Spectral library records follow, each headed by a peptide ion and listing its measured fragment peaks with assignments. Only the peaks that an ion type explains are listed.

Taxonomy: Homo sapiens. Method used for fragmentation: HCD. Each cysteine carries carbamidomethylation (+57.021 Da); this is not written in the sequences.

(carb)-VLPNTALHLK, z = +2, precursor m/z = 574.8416
110.0717	214	immonium H
115.0870	999	a1
129.1026	148	y1-H2O
130.0867	104	y1-NH3
143.0820	745	b1
147.1131	189	y1
183.1498	31	int. LP-CO
184.1086	69	int. PN-CO
211.1446	48	int. LP
212.1036	204	int. PN
216.0988	36	int. NT
223.1557	77	int. LH-CO
251.1509	247	int. LH
256.1664	54	b2
260.1975	150	y2
295.1411	49	int. PNT-H2O
313.1516	115	int. PNT
322.1880	58	int. ALH
364.2354	44	int. LHL
384.1888	187	int. PNTA
397.2568	342	y3
423.2361	62	int. TALH
435.2721	30	int. ALHL
497.2734	146	int. PNTAL
510.3407	122	y4
581.3785	73	y5
634.3323	299	int. PNTALH
682.4269	200	y6
778.4595	33	y7-H2O
796.4702	305	y7
875.5115	30	y8-H2O
876.4982	25	y8-NH3
893.5237	423	y8
ID confidence: 0.99

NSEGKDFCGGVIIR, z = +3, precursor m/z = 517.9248
115.0502	102	int. GG
120.0807	560	immonium F
133.0428	406	immonium C(cam)
174.0870	377	a2
175.1186	467	y1
185.0551	105	b2-NH3
186.1233	284	int. GK
189.0863	102	int. SE-CO
202.0818	297	b2
217.0812	91	int. SE
271.1755	66	y2-NH3
288.2023	225	y2
301.1506	84	int. GKD
401.2861	595	y3
500.3537	157	y4
557.3764	280	y5
582.8107	84	y10++
611.3225	312	y11++
614.3969	999	y6
666.8369	148	y12-H2O++
675.8432	68	y12++
719.3575	60	y13++
774.4283	370	y7
776.3807	120	precursor++
921.4954	305	y8
1036.5210	454	y9
ID confidence: 0.99

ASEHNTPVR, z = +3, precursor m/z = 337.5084
110.0727	509	immonium H
131.0829	516	a2
159.0775	97	b2
175.1207	560	y1
186.1266	55	y3++
249.1001	218	int. EH-H2O
252.1108	118	int. HN
267.1105	201	int. EH
274.1881	70	y2
353.1964	366	y6-H2O++
354.1442	182	int. SEH
362.2015	999	y6++
371.2439	971	y3
417.7178	286	y7-H2O++
426.7227	66	y7++
461.2359	260	y8-H2O++
461.7302	105	y8-NH3++
468.1890	61	int. SEHN
470.2393	718	y8++
472.2920	384	y4
539.2217	69	b5
568.3273	213	y5-H2O
586.3372	997	y5
723.3955	234	y6
ID confidence: 0.99

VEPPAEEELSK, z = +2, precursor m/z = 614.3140
129.1031	41	y1-H2O
130.0872	19	y1-NH3
147.1136	30	y1
169.0977	15	int. PA
201.1247	127	a2
229.1197	95	b2
234.1456	31	y2
347.2296	15	y3
451.7294	135	y8++
491.2518	18	y9-H2O++
500.2565	999	y9++
524.2402	17	int. PPAEE
556.2301	19	int. PAEEE
605.3156	21	y5
653.2811	32	int. PPAEEE
734.3641	21	y6
805.3987	46	y7
902.4514	153	y8
999.5059	201	y9
ID confidence: 0.99